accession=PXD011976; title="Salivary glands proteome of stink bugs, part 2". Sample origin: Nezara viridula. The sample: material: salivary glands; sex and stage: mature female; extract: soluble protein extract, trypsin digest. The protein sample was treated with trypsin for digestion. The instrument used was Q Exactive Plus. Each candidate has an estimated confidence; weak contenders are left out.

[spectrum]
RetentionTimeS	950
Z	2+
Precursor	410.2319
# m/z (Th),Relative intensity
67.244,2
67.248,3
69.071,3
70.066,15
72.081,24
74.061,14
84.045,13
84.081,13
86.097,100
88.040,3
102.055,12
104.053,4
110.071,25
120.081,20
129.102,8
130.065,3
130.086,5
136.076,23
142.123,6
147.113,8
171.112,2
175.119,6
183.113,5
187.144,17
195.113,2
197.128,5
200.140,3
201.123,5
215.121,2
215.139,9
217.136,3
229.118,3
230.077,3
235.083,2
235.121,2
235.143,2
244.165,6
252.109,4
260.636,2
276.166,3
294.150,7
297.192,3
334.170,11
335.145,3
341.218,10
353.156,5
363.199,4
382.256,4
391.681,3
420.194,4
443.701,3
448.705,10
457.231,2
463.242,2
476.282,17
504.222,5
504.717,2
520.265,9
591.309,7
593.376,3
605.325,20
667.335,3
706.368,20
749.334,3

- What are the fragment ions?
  {"y1+ +R": 175.119, "y2+ +T": 276.166, "y4+ +SL": 476.282, "y5+ +E": 605.325, "y6+ +T": 706.368, "b2+ +IT": 215.139, "b2-H2O+": 197.128, "a2+": 187.144, "immonium T": 74.061, "immonium E-H2O": 84.045, "immonium L/I": 86.097, "immonium E": 102.055}

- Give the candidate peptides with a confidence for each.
  ITESLTR - firm, 98%

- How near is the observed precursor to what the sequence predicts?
  m/z calculated: 410.2322. Resulting error: -0.7 ppm.